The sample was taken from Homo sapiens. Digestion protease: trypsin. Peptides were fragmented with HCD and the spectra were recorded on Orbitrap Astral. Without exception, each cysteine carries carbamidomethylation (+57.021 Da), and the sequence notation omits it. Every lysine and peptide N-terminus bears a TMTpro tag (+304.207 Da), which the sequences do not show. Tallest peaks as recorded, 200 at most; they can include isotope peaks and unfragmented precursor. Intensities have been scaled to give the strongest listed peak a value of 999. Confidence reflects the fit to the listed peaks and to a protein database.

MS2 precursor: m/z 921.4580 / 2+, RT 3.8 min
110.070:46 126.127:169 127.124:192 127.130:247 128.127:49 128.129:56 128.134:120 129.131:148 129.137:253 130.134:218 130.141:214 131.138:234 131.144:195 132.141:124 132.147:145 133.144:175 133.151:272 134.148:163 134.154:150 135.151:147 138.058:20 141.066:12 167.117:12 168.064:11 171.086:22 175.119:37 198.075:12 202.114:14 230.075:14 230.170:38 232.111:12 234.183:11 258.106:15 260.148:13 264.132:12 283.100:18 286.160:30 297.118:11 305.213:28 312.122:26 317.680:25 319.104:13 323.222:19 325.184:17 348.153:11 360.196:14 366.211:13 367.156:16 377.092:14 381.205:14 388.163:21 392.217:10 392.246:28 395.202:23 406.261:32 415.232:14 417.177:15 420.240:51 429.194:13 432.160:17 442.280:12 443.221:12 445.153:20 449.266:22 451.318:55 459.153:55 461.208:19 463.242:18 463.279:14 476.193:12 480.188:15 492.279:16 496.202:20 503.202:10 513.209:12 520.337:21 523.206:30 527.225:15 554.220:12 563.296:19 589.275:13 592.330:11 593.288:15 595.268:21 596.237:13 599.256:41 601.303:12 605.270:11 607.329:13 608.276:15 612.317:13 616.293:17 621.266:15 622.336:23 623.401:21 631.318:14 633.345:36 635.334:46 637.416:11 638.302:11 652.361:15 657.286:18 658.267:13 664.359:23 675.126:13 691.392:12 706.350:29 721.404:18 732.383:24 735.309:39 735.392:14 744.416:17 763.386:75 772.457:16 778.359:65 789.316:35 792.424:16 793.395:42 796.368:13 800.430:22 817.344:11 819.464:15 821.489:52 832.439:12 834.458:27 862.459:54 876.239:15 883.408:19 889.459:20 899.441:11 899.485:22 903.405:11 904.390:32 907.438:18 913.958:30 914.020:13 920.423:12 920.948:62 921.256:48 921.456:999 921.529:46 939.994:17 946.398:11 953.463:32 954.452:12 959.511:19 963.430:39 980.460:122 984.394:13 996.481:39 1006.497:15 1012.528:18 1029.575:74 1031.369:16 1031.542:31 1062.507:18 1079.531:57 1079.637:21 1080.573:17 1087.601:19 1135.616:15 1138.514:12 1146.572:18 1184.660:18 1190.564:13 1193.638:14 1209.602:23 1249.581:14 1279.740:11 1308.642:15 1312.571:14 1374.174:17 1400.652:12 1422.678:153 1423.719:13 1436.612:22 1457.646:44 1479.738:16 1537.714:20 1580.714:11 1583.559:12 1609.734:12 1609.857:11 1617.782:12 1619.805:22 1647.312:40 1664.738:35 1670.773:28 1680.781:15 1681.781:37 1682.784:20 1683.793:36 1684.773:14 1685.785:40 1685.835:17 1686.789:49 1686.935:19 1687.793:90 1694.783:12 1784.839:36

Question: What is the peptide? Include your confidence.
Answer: DNTQVPSYCLNAR [99%]

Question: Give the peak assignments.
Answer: 175.12 (y1); 360.20 (y3); 796.37 (y6); 883.41 (y7); 980.46 (y8); 1079.53 (y9); 1308.64 (y11); 1422.68 (y12); 420.24 (b1); 635.33 (b3); 763.39 (b4); 862.46 (b5); 959.51 (b6); 1209.60 (b8); 616.29 (y5-NH3); 963.43 (y8-NH3); 1062.51 (y9-NH3); 1190.56 (y10-NH3); 392.25 (a1); 735.39 (a4); 834.46 (a5); 921.46 (prec++); 325.18 (int(QVP)); 348.15 (int(PSY)); 388.16 (int(CLN)); 443.22 (int(NTQV)); 621.27 (int(PSYCL)); 735.31 (int(PSYCLN)); 305.21 (cleaved tag); 126.13 (tag reporter); 127.12 (tag reporter); 127.13 (tag reporter); 128.13 (tag reporter); 128.13 (tag reporter); 128.13 (tag reporter); 129.13 (tag reporter); 129.14 (tag reporter); 130.13 (tag reporter); 130.14 (tag reporter); 131.14 (tag reporter); 131.14 (tag reporter); 132.14 (tag reporter); 132.15 (tag reporter); 133.14 (tag reporter); 133.15 (tag reporter); 134.15 (tag reporter); 134.15 (tag reporter); 135.15 (tag reporter)

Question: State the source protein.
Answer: TBC1 domain family member 24 (TBC1D24, Q9ULP9), residues 97 to 109.